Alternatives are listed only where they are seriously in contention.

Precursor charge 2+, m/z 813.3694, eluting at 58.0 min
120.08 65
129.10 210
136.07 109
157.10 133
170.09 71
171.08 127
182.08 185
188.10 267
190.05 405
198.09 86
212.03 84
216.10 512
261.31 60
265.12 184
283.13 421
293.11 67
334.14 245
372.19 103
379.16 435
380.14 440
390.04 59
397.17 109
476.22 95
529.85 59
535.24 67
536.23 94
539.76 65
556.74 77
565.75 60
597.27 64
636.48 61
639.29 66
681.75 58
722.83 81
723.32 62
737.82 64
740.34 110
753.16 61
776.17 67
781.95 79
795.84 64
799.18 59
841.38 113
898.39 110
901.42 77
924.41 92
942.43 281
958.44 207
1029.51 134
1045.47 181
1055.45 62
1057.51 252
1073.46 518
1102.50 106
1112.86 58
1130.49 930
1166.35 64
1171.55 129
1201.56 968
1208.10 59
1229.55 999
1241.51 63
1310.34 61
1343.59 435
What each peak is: y1 = 182.08; y2 = 283.13; y3 = 397.17; b4 = 476.22; b5 = 639.29; b6 = 740.34; b7 = 841.38; b8 = 942.43; b9 = 1073.46; b10 = 1130.49; b10^2 = 565.75; b11 = 1229.55; b12 = 1343.59; b13^2 = 722.83; y2-H2O = 265.12; y3-H2O = 379.16; y3-NH3 = 380.14; y5-H2O = 535.24; y5-NH3 = 536.23; b8-H2O = 924.41; b9-H2O = 1055.45; b10-H2O^2 = 556.74; a9 = 1045.47; a10 = 1102.50; a11 = 1201.56; internal-GV-CO = 129.10; internal-GV = 157.10; internal-NT-CO = 188.10; internal-NT-H2O = 198.09; internal-NT = 216.10; internal-TTM = 334.14; internal-GVNT = 372.19; immonium F = 120.08; immonium Y = 136.07
Proposed sequence: GDFRYTTTMGVNTY
Assignment confidence: 99%
Mods: none
Molecular formula: C71H104N18O24S
Theoretical neutral mass: 1624.7192 Da
Precursor mass error: +3.1 ppm
From protein: Complement C1r subcomponent (C1R, P00736)
Position in protein: 385-398
Species: Homo sapiens
Observed mass: 1624.724 Da
Residues whose order the peaks leave open: G1-R4

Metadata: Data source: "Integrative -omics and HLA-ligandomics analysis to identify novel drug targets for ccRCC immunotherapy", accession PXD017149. The biological material was derived from Homo sapiens. Sample details: material: tumor tissue; clinical group: clear cell renal cell carcinoma; extract: HLA class II peptides (Tü39 and L243 immunoprecipitation). These peptides were analyzed without prior protease digestion. The instrument was LTQ Orbitrap, and the fragmentation method was HCD.